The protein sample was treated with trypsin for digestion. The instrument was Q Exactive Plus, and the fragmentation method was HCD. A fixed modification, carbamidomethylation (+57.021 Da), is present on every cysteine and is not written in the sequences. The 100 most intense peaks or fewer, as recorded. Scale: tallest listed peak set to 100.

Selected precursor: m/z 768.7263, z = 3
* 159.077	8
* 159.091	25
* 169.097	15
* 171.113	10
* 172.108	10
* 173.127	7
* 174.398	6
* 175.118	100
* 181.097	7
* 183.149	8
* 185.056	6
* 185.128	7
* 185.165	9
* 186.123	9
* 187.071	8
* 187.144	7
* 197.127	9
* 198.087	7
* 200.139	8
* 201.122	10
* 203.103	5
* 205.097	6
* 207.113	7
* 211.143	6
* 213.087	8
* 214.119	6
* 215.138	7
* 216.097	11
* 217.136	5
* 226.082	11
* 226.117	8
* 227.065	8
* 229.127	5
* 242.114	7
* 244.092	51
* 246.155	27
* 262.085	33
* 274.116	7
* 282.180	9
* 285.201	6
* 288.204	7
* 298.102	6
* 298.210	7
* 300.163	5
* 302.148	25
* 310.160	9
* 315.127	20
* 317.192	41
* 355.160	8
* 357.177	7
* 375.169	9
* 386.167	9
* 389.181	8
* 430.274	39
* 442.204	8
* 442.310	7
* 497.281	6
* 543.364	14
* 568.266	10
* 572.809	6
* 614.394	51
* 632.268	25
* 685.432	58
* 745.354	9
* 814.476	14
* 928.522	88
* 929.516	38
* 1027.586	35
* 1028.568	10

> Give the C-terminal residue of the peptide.
R = arginine.

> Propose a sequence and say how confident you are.
GTPGFSGADLM(ox)NLVNEAALLAAR
Confidence: strong
Alternative assignments: nothing close

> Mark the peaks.
159.08 [b2], 175.12 [y1], 185.13 [internal AL], 186.12 [internal VN-CO], 187.07 [internal AD], 198.09 [internal SGA-H2O], 205.10 [internal GF], 214.12 [internal VN], 216.10 [internal SGA], 226.08 [internal NE-H2O], 229.13 [y2-NH3], 244.09 [internal NE], 246.16 [y2], 262.09 [internal M(ox)N], 298.21 [internal ALL], 300.16 [y3-NH3], 302.15 [internal PGF], 315.13 [internal NEA], 317.19 [y3], 357.18 [internal GADL], 375.17 [internal LM(ox)N], 386.17 [internal NEAA], 389.18 [internal PGFS], 430.27 [y4], 442.20 [b5-H2O], 543.36 [y5], 614.39 [y6], 685.43 [y7], 814.48 [y8], 928.52 [y9], 1027.59 [y10]

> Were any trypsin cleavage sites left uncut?
None present.